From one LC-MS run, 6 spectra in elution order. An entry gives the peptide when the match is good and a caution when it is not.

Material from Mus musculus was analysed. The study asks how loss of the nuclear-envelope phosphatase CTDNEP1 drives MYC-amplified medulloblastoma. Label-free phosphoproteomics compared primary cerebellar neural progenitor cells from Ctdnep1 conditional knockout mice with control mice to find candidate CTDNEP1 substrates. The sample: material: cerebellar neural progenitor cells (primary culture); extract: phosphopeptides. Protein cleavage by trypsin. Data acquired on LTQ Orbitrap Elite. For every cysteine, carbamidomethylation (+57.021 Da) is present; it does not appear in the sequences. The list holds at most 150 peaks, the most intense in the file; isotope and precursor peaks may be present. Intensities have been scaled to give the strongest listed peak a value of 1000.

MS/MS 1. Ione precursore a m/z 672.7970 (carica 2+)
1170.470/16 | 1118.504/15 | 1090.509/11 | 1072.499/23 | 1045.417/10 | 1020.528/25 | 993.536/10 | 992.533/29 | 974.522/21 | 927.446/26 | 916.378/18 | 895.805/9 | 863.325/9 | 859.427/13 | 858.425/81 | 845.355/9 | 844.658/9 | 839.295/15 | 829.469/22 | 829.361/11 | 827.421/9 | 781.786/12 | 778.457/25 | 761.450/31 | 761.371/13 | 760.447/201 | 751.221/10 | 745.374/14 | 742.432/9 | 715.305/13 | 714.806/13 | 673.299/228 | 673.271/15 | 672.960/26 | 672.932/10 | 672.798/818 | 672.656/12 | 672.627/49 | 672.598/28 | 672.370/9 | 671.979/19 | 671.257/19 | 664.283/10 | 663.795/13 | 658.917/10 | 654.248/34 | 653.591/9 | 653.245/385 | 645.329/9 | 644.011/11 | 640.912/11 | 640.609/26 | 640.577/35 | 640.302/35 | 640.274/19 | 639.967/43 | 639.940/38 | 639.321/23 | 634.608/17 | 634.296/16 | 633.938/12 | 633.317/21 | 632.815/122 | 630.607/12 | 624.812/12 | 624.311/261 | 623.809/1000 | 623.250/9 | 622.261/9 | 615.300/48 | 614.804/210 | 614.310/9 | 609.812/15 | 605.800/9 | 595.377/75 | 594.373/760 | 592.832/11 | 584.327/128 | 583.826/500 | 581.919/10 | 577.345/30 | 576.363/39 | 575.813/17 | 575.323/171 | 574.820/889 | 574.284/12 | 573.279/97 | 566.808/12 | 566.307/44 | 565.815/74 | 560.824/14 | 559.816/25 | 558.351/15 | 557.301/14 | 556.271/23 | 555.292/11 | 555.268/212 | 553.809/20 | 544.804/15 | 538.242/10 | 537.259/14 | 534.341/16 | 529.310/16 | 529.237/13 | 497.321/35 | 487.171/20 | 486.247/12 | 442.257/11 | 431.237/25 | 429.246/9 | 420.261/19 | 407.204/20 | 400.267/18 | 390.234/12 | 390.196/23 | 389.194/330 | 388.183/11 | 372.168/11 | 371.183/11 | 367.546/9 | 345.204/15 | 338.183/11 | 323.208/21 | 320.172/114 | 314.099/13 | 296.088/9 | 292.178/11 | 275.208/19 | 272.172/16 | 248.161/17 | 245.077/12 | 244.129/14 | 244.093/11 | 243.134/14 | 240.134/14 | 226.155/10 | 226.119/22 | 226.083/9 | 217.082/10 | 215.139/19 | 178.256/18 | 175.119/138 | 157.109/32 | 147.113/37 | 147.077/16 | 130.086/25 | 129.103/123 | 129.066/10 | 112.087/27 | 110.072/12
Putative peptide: RYS(ph)PS(ph)PPPKR
Match probability: 99%
Modifications: phosphorylation on S3 and phosphorylation on S5
Molecular formula: C53H87N17O20P2
Theoretical neutral mass: 1343.5789 Da
Explained intensity: 51%
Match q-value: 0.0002
Fragment assignments: 175.119 [y1] | 400.267 [y3] | 497.321 [y4] | 594.373 [y5] | 761.371 [y6] | 858.425 [y7] | 320.172 [b2] | 487.171 [b3] | 751.221 [b5] | 1170.470 [b9] | 157.109 [y1-H2O] | 577.345 [y5-NH3] | 760.447 [y7-H3PO4] | 927.446 [y8-H3PO4] | 1090.509 [y9-H3PO4] | 389.194 [b3-H3PO4] | 486.247 [b4-H3PO4] | 653.245 [b5-H3PO4] | 1072.499 [b9-H3PO4] | 292.178 [a2] | 623.809 [precursor-H3PO4^2+] | 663.795 [precursor-H2O^2+] | 664.283 [precursor-NH3^2+] | 672.798 [precursor^2+] | 226.155 [internal PK] | 323.208 [internal PPK] | 420.261 [internal PPPK] | 112.087 [imm(R-NH3)] | 390.196 [b3-H3PO4 isotope] | 595.377 [y5 isotope] | 624.311 [precursor-H3PO4^2+ isotope] | 624.812 [precursor-H3PO4^2+ 2nd isotope] | 654.248 [b5-H3PO4 isotope] | 761.450 [y7-H3PO4 isotope] | 859.427 [y7 isotope]

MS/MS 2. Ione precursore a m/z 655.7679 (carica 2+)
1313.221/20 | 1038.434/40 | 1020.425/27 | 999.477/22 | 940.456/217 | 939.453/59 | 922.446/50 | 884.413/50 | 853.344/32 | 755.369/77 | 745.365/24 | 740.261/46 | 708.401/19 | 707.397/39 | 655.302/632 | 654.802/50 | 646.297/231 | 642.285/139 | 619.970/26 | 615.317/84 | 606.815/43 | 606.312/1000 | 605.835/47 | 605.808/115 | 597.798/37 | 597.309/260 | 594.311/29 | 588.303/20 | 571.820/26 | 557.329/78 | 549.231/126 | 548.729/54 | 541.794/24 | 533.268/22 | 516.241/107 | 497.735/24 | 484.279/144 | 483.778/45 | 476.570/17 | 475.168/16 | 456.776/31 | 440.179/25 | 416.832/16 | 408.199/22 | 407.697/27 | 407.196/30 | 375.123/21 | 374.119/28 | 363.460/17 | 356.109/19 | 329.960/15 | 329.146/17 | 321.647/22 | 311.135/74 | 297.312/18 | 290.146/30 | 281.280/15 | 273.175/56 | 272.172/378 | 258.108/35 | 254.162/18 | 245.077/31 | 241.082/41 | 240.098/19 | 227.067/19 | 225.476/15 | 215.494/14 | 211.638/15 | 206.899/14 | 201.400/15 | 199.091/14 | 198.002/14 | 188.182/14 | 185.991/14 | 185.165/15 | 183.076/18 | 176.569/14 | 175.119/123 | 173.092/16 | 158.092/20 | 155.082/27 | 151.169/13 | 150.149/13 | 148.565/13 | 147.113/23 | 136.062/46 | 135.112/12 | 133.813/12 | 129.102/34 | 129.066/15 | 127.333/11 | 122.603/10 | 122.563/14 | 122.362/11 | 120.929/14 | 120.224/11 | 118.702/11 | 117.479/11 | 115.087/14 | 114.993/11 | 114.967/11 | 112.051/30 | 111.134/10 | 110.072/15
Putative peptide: EAQELGS(ph)PEDR
Match probability: 98%
Modifications: phosphorylation on S7
Molecular formula: C49H80N15O25P
Theoretical neutral mass: 1309.5187 Da
Explained intensity: 14%
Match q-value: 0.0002
Fragment assignments: 175.119 [y1] | 290.146 [y2] | 516.241 [y4] | 740.261 [y6] | 853.344 [y7] | 329.146 [b3] | 158.092 [y1-NH3] | 642.285 [y6-H3PO4] | 321.647 [y6-H3PO4^2+] | 755.369 [y7-H3PO4] | 884.413 [y8-H3PO4] | 183.076 [b2-H2O] | 311.135 [b3-H2O] | 440.179 [b4-H2O] | 1038.434 [b10-H3PO4] | 173.092 [a2]

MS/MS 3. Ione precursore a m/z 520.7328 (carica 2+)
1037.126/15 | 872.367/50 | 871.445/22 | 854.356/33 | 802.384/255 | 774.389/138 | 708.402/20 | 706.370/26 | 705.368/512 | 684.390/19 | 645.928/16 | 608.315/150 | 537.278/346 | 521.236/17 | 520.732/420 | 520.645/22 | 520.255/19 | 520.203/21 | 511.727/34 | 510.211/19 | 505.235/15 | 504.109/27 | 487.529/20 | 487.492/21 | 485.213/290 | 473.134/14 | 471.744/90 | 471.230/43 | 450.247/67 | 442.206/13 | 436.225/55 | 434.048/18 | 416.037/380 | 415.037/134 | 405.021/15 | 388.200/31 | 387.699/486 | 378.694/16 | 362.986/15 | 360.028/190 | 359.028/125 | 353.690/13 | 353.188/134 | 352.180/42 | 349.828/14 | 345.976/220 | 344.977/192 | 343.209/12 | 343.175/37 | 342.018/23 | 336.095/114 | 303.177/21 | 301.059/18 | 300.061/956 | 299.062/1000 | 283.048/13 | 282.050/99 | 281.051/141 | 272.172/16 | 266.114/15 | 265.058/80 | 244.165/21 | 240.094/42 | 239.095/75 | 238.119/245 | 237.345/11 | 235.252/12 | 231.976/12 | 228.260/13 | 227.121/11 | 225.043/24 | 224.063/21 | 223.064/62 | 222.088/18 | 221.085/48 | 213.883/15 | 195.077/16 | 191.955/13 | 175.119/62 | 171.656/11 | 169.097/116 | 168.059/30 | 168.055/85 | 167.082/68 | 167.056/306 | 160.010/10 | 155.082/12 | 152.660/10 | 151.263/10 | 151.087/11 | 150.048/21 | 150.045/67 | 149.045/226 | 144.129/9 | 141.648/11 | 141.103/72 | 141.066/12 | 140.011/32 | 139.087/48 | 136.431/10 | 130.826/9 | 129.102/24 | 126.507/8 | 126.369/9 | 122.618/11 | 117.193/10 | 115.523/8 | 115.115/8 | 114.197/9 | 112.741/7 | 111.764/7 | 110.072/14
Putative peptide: APS(ph)PASFQR
Match probability: 99%
Modifications: phosphorylation on S3
Molecular formula: C42H66N13O16P
Theoretical neutral mass: 1039.4488 Da
Explained intensity: 38%
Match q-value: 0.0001
Fragment assignments: 175.119 [y1] | 303.177 [y2] | 450.247 [y3] | 537.278 [y4] | 608.315 [y5] | 705.368 [y6] | 353.188 [y6^2+] | 872.367 [y7] | 485.213 [y8^2+] | 169.097 [b2] | 336.095 [b3] | 774.389 [y7-H3PO4] | 854.356 [y7-H2O] | 387.699 [y7-H3PO4^2+] | 871.445 [y8-H3PO4] | 436.225 [y8-H3PO4^2+] | 151.087 [b2-H2O] | 238.119 [b3-H3PO4] | 141.103 [a2] | 471.744 [precursor-H3PO4^2+] | 511.727 [precursor-H2O^2+] | 520.732 [precursor^2+] | 353.690 [y6^2+ isotope] | 388.200 [y7-H3PO4^2+ isotope] | 521.236 [precursor^2+ isotope] | 706.370 [y6 isotope]

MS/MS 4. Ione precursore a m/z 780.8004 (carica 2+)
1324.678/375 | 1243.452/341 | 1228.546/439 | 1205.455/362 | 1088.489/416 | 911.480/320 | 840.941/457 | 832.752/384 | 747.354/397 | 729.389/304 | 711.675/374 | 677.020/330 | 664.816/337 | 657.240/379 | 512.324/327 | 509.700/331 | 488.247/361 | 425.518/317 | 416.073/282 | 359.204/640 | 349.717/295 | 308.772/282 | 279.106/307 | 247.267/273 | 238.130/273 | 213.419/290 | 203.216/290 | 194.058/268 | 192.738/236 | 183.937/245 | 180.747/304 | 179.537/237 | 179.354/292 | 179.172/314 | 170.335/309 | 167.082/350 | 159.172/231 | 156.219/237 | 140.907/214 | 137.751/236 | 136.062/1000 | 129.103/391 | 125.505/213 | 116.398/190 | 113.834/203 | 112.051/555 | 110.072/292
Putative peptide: SM(ox)S(ph)ADEDLQEPSR
Match probability: 45%
Competing matches: S(ph)M(ox)SADEDLQEPSR (40%)
Localization is not certain.
Fragment assignments for the leading candidate: 359.204 [y3] | 488.247 [y4] | 729.389 [y6] | 1088.489 [y9] | 1228.546 [y11-H3PO4]

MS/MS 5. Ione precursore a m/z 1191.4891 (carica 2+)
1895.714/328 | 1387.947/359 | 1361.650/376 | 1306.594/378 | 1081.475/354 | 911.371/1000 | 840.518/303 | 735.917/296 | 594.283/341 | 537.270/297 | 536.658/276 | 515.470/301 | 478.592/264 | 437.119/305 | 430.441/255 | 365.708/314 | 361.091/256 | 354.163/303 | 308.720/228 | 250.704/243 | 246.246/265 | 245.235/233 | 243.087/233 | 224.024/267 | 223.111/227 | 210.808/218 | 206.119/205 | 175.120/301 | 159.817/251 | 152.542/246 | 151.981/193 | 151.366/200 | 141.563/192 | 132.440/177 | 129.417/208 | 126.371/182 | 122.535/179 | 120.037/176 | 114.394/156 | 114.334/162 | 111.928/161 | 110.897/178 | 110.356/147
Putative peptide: DTTSFEDIS(ph)PQGISDDSSTGSR
Match probability: 45%
Competing matches: DTTS(ph)FEDISPQGISDDSSTGSR (5%)
Localization is not certain.
Fragment assignments for the leading candidate: 175.120 [y1] | 594.283 [y6] | 911.371 [y9] | 1081.475 [y11] | 1306.594 [y13]

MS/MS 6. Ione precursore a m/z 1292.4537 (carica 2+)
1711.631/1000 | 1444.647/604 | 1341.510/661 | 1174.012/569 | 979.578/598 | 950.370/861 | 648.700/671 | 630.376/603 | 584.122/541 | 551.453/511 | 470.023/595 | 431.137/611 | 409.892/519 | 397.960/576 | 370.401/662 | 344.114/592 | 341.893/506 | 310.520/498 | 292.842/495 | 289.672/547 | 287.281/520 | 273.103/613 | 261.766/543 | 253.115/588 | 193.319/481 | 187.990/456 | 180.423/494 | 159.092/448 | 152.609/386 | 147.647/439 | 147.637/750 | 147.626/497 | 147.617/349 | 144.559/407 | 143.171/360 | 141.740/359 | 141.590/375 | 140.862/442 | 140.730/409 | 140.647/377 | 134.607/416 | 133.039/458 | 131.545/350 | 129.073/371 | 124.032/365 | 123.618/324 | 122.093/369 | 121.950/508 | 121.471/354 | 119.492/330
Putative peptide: TEDGGWEWS(ph)DDEFDEESEEGR
Match probability: 55%
Fragment assignments: 950.370 [y8] | 1341.510 [y11] | 1711.631 [y14-H3PO4] | 159.092 [imm(W)]